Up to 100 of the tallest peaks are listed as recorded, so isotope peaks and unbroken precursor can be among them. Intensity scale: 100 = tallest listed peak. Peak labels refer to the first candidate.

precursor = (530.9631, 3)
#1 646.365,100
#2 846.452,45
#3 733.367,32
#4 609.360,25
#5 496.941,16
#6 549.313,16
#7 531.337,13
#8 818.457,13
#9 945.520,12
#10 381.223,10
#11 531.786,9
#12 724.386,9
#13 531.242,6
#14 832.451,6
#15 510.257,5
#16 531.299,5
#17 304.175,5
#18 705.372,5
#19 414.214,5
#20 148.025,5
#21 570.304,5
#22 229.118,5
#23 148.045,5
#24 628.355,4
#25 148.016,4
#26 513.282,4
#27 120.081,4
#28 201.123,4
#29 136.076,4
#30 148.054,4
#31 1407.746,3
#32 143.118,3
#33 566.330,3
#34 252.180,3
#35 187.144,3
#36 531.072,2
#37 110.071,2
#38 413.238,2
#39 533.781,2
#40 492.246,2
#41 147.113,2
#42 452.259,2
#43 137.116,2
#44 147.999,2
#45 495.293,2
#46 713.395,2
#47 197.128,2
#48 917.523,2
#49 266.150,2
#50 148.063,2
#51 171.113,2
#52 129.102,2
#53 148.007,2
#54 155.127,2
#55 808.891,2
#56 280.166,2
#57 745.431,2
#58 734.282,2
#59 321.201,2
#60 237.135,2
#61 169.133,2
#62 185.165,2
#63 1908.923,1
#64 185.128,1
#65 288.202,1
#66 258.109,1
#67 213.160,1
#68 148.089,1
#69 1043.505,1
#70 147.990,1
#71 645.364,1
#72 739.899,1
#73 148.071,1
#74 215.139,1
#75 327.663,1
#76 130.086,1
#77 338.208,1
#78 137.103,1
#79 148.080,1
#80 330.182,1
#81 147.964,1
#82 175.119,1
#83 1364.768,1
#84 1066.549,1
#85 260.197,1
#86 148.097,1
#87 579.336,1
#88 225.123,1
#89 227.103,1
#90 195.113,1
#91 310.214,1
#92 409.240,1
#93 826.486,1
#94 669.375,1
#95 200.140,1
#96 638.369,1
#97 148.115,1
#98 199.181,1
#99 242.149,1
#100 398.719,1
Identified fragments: 155.13 = y1; 381.22 = y3; 452.26 = y4; 549.31 = y5; 646.37 = y6; 745.43 = y7; 414.21 = b3; 513.28 = b4; 570.30 = b5; 733.37 = b6; 846.45 = b7; 945.52 = b8; 137.12 = y1-H2O; 628.36 = y6-H2O; 705.37 = a6; 818.46 = a7; 917.52 = a8; 169.13 = int(VP-CO); 185.17 = int(IV-CO); 195.11 = int(PP); 197.13 = int(VP); 213.16 = int(IV); 227.10 = int(PE); 237.14 = int(HV); 266.15 = int(PPA); 310.21 = int(IVP); 492.25 = int(PPAPE); 110.07 = immonium H; 136.08 = immonium Y
Proposed sequence: YLHVGYIVPPAPEK(+8) (prob. 0.99)
Precursor error: -1.4 ppm; Cleavages seen: 10 of 13; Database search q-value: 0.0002; From protein: Sorting nexin-2 (SNX2, O60749); Protein positions: 198-211; Precursor neutral mass: 1589.867 Da; Order taken from the database: Y1-H3, P12-E13

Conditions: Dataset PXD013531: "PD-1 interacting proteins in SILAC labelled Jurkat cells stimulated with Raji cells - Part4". The sample comes from Homo sapiens. Conditions of this sample: strain: Jurkat T cells with heavy-labelled Raji B cells; material: PD-1-OST affinity-purified complexes from cell lysate; extract: Strep-Tactin affinity purification. Digestion was done with trypsin. Recorded on Orbitrap Fusion Lumos. Where isotope peaks gave a fragment's charge, it was converted to its singly charged m/z.